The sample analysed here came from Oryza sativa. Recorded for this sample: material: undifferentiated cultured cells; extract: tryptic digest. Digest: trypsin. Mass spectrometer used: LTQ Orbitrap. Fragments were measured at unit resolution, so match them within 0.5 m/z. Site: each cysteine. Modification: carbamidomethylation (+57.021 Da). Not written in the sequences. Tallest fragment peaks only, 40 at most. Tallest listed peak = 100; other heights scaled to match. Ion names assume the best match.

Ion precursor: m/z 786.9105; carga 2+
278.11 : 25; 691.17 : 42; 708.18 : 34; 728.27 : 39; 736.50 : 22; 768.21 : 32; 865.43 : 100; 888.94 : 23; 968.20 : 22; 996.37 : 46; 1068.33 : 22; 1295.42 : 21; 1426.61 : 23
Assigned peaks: 768.21 is y6, 865.43 is y7, 996.37 is y8, 278.11 is b2, 708.18 is b6, 1426.61 is b12, 691.17 is b6-NH3, 1295.42 is b11-H2O or y11
Potential peptides:
#1 YNVEAMPTFLFIK | fairly confident
Molecular formula: C76H113N15O19S
Precursor error: +0.4 ppm
Protein match: Thioredoxin H1 (TRXH, Q0D840)
Protein's organism: Oryza sativa